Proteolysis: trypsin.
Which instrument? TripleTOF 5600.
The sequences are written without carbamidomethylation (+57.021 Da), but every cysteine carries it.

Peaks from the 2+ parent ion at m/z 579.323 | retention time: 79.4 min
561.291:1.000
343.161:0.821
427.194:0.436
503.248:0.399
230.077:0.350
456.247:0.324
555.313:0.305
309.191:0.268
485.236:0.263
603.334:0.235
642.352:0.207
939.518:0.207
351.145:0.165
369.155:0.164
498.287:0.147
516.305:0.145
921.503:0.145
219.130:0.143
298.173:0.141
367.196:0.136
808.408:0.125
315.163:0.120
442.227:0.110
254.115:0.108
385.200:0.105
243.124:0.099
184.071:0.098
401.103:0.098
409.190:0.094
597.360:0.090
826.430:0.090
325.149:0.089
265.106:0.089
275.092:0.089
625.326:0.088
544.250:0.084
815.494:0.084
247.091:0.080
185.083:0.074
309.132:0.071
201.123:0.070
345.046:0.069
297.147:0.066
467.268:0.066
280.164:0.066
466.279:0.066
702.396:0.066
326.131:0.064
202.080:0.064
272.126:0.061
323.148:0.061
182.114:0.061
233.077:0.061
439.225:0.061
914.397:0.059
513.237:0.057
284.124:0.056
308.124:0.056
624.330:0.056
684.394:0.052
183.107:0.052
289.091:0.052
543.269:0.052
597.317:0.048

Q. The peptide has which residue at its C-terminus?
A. Serine, S.

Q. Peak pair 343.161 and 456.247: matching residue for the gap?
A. The spacing of 113.086 matches leucine or isoleucine (L/I), whose residue mass is 113.084.

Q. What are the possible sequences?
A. {"NDIIVSPSILS": 0.99}

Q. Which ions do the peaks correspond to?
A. 343.161 b3; 230.077 b2; 456.247 b4; 555.313 b5; 603.334 y6; 642.352 b6; 939.518 b9; 498.287 y5-H2O; 516.305 y5; 921.503 b9-H2O; 219.130 y2; 808.408 b8-H2O; 315.163 a3; 254.115 int. SPS-H2O; 826.430 b8; 325.149 b3-H2O; 625.326 b6-NH3; 815.494 y8; 201.123 y2-H2O; 702.396 y7; 326.131 b3-NH3; 202.080 a2; 272.126 int. SPS; 439.225 b4-NH3; 624.330 b6-H2O; 684.394 y7-H2O

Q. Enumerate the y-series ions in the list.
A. y2, y5, y6, y7 and y8.

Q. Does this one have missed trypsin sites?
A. None.

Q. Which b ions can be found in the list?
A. b2, b3, b4, b5, b6, b8 and b9.